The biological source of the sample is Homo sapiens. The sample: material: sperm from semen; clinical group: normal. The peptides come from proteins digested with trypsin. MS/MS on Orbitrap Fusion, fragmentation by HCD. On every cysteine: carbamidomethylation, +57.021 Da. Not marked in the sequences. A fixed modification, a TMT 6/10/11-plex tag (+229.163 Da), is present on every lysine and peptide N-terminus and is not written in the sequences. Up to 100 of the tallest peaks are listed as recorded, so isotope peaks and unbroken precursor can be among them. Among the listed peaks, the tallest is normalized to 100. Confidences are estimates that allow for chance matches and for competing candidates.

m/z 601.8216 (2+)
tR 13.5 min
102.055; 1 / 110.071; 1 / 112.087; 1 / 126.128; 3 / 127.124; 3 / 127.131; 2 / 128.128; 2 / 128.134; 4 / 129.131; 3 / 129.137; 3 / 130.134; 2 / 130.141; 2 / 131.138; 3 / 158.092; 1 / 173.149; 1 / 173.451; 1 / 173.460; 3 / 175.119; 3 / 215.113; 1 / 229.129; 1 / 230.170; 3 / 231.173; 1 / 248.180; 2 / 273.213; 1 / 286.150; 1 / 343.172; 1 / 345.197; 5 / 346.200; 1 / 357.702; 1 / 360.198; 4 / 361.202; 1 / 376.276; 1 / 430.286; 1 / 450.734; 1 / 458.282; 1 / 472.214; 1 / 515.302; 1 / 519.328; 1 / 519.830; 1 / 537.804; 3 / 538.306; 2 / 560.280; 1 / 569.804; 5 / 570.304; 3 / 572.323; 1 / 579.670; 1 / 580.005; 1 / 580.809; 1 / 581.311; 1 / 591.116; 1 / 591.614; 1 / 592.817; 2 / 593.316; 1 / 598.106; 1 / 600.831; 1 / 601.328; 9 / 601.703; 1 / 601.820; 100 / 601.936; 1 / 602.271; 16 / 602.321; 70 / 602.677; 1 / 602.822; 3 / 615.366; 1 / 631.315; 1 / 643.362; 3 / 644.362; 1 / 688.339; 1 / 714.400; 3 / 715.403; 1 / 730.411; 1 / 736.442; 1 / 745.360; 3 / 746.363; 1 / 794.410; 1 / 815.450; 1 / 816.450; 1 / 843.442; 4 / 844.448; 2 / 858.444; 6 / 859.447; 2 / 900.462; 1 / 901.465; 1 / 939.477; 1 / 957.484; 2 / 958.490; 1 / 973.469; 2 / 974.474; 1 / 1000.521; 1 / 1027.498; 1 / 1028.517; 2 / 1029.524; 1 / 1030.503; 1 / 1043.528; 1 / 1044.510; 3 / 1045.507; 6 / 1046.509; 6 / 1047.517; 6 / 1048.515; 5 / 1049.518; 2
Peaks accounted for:
* 102.055 = immonium E
* 112.087 = immonium R-NH3
* 126.128 = reporter
* 127.124 = reporter
* 127.131 = reporter
* 128.128 = reporter
* 128.134 = reporter
* 129.131 = reporter
* 129.137 = reporter
* 130.134 = reporter
* 130.141 = reporter
* 131.138 = reporter
* 158.092 = y1-NH3
* 175.119 = y1
* 229.129 = y2-NH3
* 230.170 = cleaved tag
* 231.173 = cleaved tag 13C
* 286.150 = y3-NH3
* 343.172 = y4-NH3
* 345.197 = b1
* 346.200 = b1 13C
* 360.198 = y4
* 361.202 = y4 13C
* 430.286 = a2
* 458.282 = b2
* 472.214 = y5-NH3
* 515.302 = b3
* 560.280 = y6
* 572.323 = b4
* 592.817 = prec-H2O 2+
* 593.316 = prec-H2O 2+ 13C
* 601.820 = prec 2+
* 602.321 = prec 2+ 13C
* 602.822 = prec 2+ 13C2
* 615.366 = a5
* 631.315 = y7
* 643.362 = b5
* 644.362 = b5 13C
* 688.339 = y8
* 714.400 = b6
* 715.403 = b6 13C
* 745.360 = y9
* 746.363 = y9 13C
* 815.450 = a7
* 816.450 = a7 13C
* 843.442 = b7
* 844.448 = b7 13C
* 858.444 = y10
* 859.447 = y10 13C
* 900.462 = b8
* 901.465 = b8 13C
* 939.477 = b9-H2O
* 957.484 = b9
* 958.490 = b9 13C
* 1000.521 = a10
* 1028.517 = b10
* 1029.524 = b10 13C
Hits:
  DLGGAAEGGAR | near certain
Formula: C46[13C]4H84N15[15N]O18 | Precursor mass error: +2.7 ppm | Backbone bonds with an ion: 10 of 10 | Protein match: NLR family member X1 (NLRX1, Q86UT6) | Protein positions: 885-895 | Taxon: Homo sapiens